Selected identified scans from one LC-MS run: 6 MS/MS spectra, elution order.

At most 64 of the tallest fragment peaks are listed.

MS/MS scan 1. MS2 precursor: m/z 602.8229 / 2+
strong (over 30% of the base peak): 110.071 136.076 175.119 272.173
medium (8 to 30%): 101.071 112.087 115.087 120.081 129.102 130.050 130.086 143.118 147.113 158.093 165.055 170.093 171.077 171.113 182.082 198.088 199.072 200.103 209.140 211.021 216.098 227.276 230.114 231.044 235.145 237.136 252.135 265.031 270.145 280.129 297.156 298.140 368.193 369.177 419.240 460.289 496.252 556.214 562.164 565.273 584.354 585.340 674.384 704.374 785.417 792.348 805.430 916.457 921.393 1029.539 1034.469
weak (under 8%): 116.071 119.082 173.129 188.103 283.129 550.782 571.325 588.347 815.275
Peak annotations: y1 (147.113); y7 (674.384); y8 (805.430); b2 (171.113); y1-H2O (129.102); y1-NH3 (130.086); y9-NH3 (916.457); a2 (143.118); Q immonium (101.071)
Interpretation: VATQMGNTAALK (prob. 0.90)
Mods: none
Intensity explained: 19%
Observed mass: 1203.631 Da

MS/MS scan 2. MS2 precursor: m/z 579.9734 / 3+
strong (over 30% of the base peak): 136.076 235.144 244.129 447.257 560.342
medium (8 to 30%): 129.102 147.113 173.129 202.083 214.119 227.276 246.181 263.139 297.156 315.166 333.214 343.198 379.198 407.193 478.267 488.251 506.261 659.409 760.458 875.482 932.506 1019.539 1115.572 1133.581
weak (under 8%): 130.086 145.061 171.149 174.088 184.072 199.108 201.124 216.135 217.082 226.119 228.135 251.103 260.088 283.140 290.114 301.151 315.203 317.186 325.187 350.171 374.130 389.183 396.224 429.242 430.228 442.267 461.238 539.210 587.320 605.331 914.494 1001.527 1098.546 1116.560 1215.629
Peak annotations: y1 (147.113); y2 (246.181); y3 (333.214); y4 (447.257); y5 (560.342); y6 (659.409); y7 (760.458); y8 (875.482); y9 (932.506); y10 (1019.539); y11 (1133.581); b2 (263.139); b3 (350.171); b4 (407.193); b5 (506.261); b6 (605.331); y1-H2O (129.102); y1-NH3 (130.086); y3-H2O (315.203); y4-H2O (429.242); y4-NH3 (430.228); y9-H2O (914.494); y10-H2O (1001.527); y11-H2O (1115.572); y11-NH3 (1116.560); y12-NH3 (1215.629); b4-H2O (389.183); b5-H2O (488.251); b6-H2O (587.320); a2 (235.144); a4 (379.198); a5 (478.267); int SG (145.061); int TV-CO (173.129); int NS-CO (174.088); int NS-H2O (184.072); int TV (201.124); int NS (202.083); int VN (214.119); int DT (217.082); int SGV-H2O (226.119); int LN (228.135); int SGV (244.129); int YS (251.103); int SGD (260.088); int VNS-H2O (283.140); int LNS-H2O (297.156); int VNS (301.151); int LNS (315.166); int SGVV (343.198); int NSGD (374.130); Y immonium (136.076)
Interpretation: VYSGVVNSGDTVLNSVK (prob. 0.99)
Mods: none
Intensity explained: 93%
Observed mass: 1736.898 Da

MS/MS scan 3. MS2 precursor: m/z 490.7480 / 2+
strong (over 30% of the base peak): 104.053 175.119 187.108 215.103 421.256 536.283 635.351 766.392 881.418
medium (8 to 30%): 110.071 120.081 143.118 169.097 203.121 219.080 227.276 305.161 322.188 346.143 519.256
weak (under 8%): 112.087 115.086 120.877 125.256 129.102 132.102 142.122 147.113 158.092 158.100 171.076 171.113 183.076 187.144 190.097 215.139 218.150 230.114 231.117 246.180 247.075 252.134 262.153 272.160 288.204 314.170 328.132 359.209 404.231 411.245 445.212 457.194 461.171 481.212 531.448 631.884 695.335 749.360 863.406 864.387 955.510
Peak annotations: y1 (175.119); y2 (322.188); y3 (421.256); y4 (536.283); y5 (635.351); y6 (766.392); y7 (881.418); b2 (215.103); b3 (346.143); b4 (445.212); y1-NH3 (158.092); y2-NH3 (305.161); y3-NH3 (404.231); y4-NH3 (519.256); y6-NH3 (749.360); y7-H2O (863.406); y7-NH3 (864.387); b3-H2O (328.132); a2 (187.108); int MV-CO (203.121); int DM-CO (219.080); int MV (231.117); int DM (247.075); int VDV (314.170); int DMVD (461.171); M immonium (104.053); R-NH3 immonium (112.087); F immonium (120.081)
Interpretation: VDMVDVFR (prob. 0.99)
Mods: none
Intensity explained: 82%
Observed mass: 979.481 Da

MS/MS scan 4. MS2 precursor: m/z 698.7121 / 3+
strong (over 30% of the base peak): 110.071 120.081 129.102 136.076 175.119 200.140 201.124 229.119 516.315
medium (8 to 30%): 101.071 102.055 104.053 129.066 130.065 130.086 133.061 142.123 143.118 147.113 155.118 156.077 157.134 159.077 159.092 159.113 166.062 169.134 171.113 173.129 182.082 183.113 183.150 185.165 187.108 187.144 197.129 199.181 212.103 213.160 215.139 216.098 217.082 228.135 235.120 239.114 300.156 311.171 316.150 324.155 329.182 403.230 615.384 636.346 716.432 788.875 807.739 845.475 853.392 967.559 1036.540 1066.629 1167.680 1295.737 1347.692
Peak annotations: y1 (147.113); y3 2+ (187.144); y8 (967.559); y9 (1066.629); y10 (1167.680); y11 (1295.737); b2 (229.119); b3 (300.156); y1-H2O (129.102); y1-NH3 (130.086); a2 (201.124); int QTV-H2O (311.171); int VTD (316.150); int QTV (329.182); Q immonium (101.071); H immonium (110.071)
Interpretation: IDAQGGSGIQTVTDLHQLLK (prob. 0.90)
Mods: none
Intensity explained: 34%
Observed mass: 2093.114 Da

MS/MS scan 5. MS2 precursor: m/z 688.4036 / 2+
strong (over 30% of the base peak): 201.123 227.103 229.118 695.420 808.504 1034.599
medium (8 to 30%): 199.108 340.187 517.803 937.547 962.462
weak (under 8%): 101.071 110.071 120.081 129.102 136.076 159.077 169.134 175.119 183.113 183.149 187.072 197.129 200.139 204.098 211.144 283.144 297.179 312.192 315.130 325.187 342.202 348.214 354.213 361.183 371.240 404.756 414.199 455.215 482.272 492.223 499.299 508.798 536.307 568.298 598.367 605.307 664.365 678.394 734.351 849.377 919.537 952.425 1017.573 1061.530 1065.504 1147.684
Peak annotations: y1 (175.119); y3 (371.240); y4 (499.299); y5 (598.367); y6 (695.420); y6 2+ (348.214); y7 (808.504); y7 2+ (404.756); y8 (937.547); y9 (1034.599); y9 2+ (517.803); y10 (1147.684); b2 (229.118); b3 (342.202); b5 (568.298); y3-NH3 (354.213); y4-NH3 (482.272); y6-NH3 (678.394); y8-H2O (919.537); y9-NH3 (1017.573); y9-H2O 2+ (508.798); a2 (201.123); int PV-CO (169.134); int LP-CO (183.149); int PV (197.129); int PE-CO (199.108); int LP (211.144); int PE (227.103); int PVQ (325.187); int LPE (340.187); int PELPV (536.307); int PELPVQ (664.365); Q immonium (101.071)
Interpretation: DLLPELPVQPVR (prob. 0.99)
Mods: none
Intensity explained: 89%
Observed mass: 1374.793 Da
Another precursor seems to contribute: DAQVLDELMGER [z=2] - b2 (187.072); b3 (315.130); y3 (361.183); b4 (414.199); y4 (492.223); y5 (605.307); y6 (734.351); y7 (849.377); y8 (962.462); y9 (1061.530)

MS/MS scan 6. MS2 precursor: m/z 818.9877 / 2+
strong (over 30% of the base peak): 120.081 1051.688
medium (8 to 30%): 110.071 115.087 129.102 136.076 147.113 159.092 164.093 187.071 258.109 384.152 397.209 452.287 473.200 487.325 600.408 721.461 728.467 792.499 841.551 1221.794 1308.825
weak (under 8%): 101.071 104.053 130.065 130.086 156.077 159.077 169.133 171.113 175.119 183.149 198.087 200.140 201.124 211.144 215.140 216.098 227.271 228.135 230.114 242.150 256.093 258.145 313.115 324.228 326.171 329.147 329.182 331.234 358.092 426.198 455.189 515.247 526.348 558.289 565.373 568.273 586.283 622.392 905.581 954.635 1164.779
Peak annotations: y1 (147.113); y3 (331.234); y5 (487.325); y6 (600.408); y7 (728.467); y8 (841.551); y9 (954.635); y10 (1051.688); y10 2+ (526.348); y11 (1164.779); y12 (1221.794); y13 (1308.825); b2 (187.071); b3 (258.109); b4 (329.147); b6 (473.200); b7 (586.283); y1-H2O (129.102); y1-NH3 (130.086); b6-H2O (455.189); b7-H2O (568.273); a2 (159.077); a3 (230.114); a7 (558.289); int GL (171.113); int LP-CO (183.149); int ASG-H2O (198.087); int LP (211.144); int ASG (216.098); int GVA (228.135); int LQ (242.150); int SGL (258.145); int LPL (324.228); int ASGL (329.182); int PLLQ (452.287); int PLLQL (565.373); int PLLQLG (622.392); Q immonium (101.071)
Interpretation: ADAASGLPLLQLGVALK (prob. 0.99)
Mods: none
Intensity explained: 63%
Observed mass: 1635.961 Da

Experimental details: Proteins were digested with trypsin. The experiment used HCD for fragmentation.